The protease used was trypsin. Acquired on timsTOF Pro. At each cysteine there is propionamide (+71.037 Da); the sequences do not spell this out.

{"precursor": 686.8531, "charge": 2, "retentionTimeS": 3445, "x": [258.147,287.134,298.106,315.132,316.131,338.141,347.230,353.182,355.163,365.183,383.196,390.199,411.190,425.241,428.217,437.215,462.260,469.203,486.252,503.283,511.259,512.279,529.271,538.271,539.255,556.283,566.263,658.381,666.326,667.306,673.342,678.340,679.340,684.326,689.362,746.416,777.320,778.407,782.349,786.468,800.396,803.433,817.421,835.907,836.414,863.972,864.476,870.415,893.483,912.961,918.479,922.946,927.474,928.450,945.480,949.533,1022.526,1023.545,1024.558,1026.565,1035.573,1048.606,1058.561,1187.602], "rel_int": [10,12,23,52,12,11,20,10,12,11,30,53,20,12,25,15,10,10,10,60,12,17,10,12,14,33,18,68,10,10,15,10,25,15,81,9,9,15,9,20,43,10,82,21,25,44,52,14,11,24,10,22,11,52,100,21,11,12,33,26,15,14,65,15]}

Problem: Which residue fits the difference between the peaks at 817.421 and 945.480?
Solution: Delta = 128.059; match: glutamine (Q) (residue mass 128.059).

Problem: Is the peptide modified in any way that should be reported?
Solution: Modifications to report: none.

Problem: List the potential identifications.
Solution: ANELQQWINEK 0.99

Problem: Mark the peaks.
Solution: 258.147 -> y2-18, 287.134 -> a3, 298.106 -> b3-17, 315.132 -> b3, 390.199 -> y3, 411.190 -> b4-17, 428.217 -> b4, 486.252 -> y4-17, 503.283 -> y4, 538.271 -> b5-18, 539.255 -> b5-17, 556.283 -> b5, 666.326 -> b6-18, 667.306 -> b6-17, 678.340 -> precursor-17^2, 684.326 -> b6, 689.362 -> y5, 800.396 -> y6-17, 817.421 -> y6, 870.415 -> b7, 927.474 -> y7-18, 928.450 -> y7-17, 945.480 -> y7, 1058.561 -> y8, 1187.602 -> y9

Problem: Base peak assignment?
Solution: The ion y7 accounts for m/z 945.480: the last 7 residues (QQWINEK), charge 1+.

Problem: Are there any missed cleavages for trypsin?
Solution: Zero missed sites.

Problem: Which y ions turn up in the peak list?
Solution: y3, y4, y5, y6, y7, y8 and y9.

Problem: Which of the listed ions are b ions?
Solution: b3, b4, b5, b6 and b7.